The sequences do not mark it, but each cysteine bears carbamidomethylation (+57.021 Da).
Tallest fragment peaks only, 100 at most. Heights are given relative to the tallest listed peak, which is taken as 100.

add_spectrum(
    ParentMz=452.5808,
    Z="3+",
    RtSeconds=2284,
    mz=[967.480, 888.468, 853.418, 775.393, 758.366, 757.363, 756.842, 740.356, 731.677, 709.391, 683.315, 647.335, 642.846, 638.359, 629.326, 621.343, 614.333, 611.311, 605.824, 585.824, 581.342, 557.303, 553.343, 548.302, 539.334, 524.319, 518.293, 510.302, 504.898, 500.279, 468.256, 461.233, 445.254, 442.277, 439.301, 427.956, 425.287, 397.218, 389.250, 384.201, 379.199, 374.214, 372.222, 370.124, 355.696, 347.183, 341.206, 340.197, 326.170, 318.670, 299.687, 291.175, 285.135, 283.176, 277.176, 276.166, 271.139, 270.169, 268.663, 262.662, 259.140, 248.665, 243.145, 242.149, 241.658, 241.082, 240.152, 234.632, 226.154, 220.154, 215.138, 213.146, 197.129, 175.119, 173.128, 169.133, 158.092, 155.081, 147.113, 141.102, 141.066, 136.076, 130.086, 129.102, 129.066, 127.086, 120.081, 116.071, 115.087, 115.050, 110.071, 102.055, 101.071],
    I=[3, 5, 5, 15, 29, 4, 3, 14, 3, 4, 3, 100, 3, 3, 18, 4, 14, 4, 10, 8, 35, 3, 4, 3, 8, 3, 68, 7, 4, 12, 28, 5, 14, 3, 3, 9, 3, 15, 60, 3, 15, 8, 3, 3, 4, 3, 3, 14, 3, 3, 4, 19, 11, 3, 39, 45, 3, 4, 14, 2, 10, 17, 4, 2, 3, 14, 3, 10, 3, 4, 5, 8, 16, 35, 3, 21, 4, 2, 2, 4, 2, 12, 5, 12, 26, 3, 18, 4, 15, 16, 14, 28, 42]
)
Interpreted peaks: 175.12 (y1 +R); 276.17 (y2 +T); 389.25 (y3 +L); 518.29 (y4 +E); 647.34 (y5 +E); 775.39 (y6 +Q); 888.47 (y7 +L); 614.33 (y9^2+ +PK[+114.0429]); 642.85 (y10^2+ +G); 129.07 (b2 +AG); 468.26 (b4 +PK[+114.0429]); 234.63 (b4^2+); 581.34 (b5 +L); 291.18 (b5^2+); 709.39 (b6 +Q); 967.48 (b8 +EE); 158.09 (y1-NH3); 259.14 (y2-NH3); 372.22 (y3-NH3); 500.28 (y4-H2O); 629.33 (y5-H2O); 758.37 (y6-NH3); 379.20 (y6-H2O^2+); 557.30 (y8-NH3^2+); 605.82 (y9-NH3^2+); 101.07 (a2); 553.34 (a5); 127.09 (internal GP-CO); 155.08 (internal GP); 197.13 (internal LT-H2O); 215.14 (internal LT); 242.15 (internal LQ); 340.20 (internal PK[+114.0429]); 397.22 (internal GPK[+114.0429]); 510.30 (internal GPK[+114.0429]L); 102.06 (imm. E)
Possible identities: {"AGPK[+114.0429]LQEELTR": "99%"}
Mods: a diglycine remnant of ubiquitin on K4 | Monoisotopic mass: 1354.7205 Da | Precursor error: +0.1 ppm | Intensity explained: 64% | Bond coverage: 9 of 10 | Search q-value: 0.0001 | Taxon: Mus musculus | Measured neutral mass: 1354.721 Da | Residues the ladder does not order: P3-K4

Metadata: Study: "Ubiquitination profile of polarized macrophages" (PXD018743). The specimen is from Mus musculus. Recorded for this sample: material: macrophages; treatment: lipopolysaccharide; extract: K-ε-GG ubiquitin remnant peptide enrichment. Digestion of the proteins employed trypsin. MS/MS on Q Exactive, fragmentation by HCD.